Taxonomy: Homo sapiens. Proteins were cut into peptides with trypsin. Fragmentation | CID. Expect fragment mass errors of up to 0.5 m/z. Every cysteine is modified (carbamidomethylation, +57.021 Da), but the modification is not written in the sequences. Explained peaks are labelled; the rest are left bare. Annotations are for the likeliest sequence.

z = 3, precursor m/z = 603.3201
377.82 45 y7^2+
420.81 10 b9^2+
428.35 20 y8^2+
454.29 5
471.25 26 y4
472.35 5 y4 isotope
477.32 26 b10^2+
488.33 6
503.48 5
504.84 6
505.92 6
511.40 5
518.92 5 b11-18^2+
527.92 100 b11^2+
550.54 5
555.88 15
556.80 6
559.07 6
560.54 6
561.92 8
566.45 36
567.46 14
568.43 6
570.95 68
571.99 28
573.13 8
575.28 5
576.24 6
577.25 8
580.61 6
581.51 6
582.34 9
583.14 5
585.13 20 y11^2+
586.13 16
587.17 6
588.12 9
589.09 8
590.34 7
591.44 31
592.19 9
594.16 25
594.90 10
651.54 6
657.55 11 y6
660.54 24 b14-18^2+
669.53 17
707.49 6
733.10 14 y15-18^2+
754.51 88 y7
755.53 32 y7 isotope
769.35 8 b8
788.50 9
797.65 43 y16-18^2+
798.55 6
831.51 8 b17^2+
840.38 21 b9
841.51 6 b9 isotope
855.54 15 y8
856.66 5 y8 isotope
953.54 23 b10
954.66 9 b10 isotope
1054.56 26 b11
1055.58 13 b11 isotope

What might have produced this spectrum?
PVEGAGEEALTPSVPINK, 99%

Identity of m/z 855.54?
m/z 855.54 is assigned as y8, that is, the last 8 residues (TPSVPINK), charge 1+.

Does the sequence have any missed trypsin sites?
Zero.